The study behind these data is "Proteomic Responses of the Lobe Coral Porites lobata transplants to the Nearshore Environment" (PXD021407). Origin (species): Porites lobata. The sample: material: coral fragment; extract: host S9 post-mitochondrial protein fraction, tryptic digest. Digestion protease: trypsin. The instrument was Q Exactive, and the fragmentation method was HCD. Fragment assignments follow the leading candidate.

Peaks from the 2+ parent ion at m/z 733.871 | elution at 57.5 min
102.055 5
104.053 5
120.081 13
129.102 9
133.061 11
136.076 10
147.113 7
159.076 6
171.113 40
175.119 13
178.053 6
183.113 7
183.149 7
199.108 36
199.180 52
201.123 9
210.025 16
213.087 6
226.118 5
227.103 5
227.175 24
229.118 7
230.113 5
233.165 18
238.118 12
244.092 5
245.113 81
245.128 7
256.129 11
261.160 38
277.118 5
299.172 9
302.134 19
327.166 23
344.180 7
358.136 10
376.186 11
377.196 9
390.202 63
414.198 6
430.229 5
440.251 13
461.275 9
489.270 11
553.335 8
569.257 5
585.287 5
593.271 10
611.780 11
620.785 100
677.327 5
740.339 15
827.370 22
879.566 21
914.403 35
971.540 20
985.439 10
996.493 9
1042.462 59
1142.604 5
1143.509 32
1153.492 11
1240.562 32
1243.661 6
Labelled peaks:
102.055	imm. E
104.053	imm. M
120.081	imm. F
159.076	int TG
171.113	int PT-CO
175.119	y1
199.108	int PT
199.180	a2
227.175	b2
230.113	int TGA
238.118	int PTG-H2O
256.129	int PTG
327.166	int PTGA
377.196	y3
414.198	int PTGAS
553.335	b6
593.271	y5
611.780	y12-H2O++
620.785	y12++
677.327	y13++
740.339	y6
827.370	y7
914.403	y8
985.439	y9
1042.462	y10
1143.509	y11
1240.562	y12
Proposed peptide: LLPTGASSFSEAMR
Confidence: 99%
Modified residues: none | Formula: C63H103N17O21S | Monoisotopic mass: 1465.7235 Da | Explained intensity: 55% | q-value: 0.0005 | Specificity: one end was not made by the enzyme